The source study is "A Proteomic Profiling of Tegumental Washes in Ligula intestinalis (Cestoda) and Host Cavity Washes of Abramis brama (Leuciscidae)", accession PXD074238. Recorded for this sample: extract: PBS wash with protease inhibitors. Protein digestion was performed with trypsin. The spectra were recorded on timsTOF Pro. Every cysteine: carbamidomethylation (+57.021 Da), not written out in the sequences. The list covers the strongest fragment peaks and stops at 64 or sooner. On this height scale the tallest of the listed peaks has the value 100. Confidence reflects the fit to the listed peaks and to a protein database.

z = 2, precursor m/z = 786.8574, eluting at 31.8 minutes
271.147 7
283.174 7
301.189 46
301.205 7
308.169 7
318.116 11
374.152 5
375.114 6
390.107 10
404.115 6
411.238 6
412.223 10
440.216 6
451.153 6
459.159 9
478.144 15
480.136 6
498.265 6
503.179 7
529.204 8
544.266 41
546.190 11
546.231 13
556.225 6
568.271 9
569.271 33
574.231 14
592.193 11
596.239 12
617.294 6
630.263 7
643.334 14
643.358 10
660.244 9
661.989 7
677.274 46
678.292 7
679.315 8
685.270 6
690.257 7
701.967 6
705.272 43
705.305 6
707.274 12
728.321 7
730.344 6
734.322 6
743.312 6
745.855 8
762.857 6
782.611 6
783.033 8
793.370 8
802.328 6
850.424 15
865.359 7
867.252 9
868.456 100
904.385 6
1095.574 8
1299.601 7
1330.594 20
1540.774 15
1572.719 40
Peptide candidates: {"MADCGGLPQVDQPGK": "99%"}
Modifications: only the fixed ones
Formula: C64H105N19O23S2
Calculated mass: 1571.7072 Da
Matched intensity: 51%
Cleavages seen: 8 of 14
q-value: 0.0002
Measured neutral mass: 1571.700 Da
Interpreted peaks: 301.189 -> y3; 544.266 -> y5; 643.334 -> y6; 868.456 -> y8; 1095.574 -> y11; 318.116 -> b3; 478.144 -> b4; 592.193 -> b6; 705.272 -> b7; 802.328 -> b8; 411.238 -> y4-18; 412.223 -> y4-17; 677.274 -> a7; 1572.719 -> parent; 390.107 -> int DCGG; 440.216 -> int PQVD; 568.271 -> int PQVDQ